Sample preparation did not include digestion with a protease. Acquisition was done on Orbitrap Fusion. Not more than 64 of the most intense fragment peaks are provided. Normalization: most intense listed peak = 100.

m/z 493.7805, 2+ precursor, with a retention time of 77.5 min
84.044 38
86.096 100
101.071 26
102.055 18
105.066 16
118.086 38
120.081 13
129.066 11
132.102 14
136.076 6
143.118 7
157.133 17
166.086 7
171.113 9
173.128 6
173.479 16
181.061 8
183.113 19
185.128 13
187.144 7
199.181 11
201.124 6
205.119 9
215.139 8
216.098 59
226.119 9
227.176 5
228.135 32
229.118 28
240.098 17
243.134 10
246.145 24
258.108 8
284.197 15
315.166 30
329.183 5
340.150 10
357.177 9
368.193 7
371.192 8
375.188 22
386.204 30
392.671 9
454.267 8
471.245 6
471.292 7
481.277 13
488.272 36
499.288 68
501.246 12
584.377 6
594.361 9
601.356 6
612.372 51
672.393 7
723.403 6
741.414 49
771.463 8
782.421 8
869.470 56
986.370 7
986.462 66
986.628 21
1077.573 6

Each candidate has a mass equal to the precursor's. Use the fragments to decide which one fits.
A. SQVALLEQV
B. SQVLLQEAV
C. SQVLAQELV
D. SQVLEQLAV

SQVALLEQV (A). Matched b and y ions per candidate: 14 for A, 6 for B, 8 for C and 6 for D.

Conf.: firm, 99%
Fragment ions: immonium E-H2O (84.044); immonium L/I (86.096); immonium Q (101.071); immonium E (102.055); y1 (118.086); int(VA-CO) (143.118); int(AL-CO) (157.133); int(VA) (171.113); int(AL) (185.128); int(LL-CO) (199.181); int(LE-CO) (215.139); b2 (216.098); int(LL) (227.176); y2-H2O (228.135); y2-NH3 (229.118); int(EQ-H2O) (240.098); int(LE) (243.134); y2 (246.145); int(EQ) (258.108); int(VAL) (284.197); b3 (315.166); y3-H2O (357.177); b4-H2O (368.193); int(LEQ) (371.192); y3 (375.188); b4 (386.204); y4-NH3 (471.245); a5 (471.292); b5-H2O (481.277); y4 (488.272); b5 (499.288); a6 (584.377); b6-H2O (594.361); y5 (601.356); b6 (612.372); y6 (672.393); b7-H2O (723.403); b7 (741.414); y7 (771.463); b8 (869.470)